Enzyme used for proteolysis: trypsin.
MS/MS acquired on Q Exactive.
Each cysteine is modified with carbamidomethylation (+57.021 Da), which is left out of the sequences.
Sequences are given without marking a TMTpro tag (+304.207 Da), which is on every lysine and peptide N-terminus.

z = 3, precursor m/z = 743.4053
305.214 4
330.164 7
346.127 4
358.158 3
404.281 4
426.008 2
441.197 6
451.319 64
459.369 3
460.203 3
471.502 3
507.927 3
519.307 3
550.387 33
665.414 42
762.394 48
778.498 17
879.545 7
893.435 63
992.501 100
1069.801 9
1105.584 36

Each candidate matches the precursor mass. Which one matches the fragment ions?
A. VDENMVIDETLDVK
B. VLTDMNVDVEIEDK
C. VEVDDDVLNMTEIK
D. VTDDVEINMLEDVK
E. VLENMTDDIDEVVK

The answer is A, VDENMVIDETLDVK. The matched b and y ions number 11 for A, 2 for B, 2 for C, 4 for D and 4 for E.

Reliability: near certain, 99%
Peak labels:
305.214 cleaved tag
330.164 internal TLD
358.158 internal IDE
404.281 b1
451.319 y1
519.307 b2
550.387 y2
665.414 y3
762.394 b4
778.498 y4
879.545 y5
893.435 b5
992.501 b6
1105.584 b7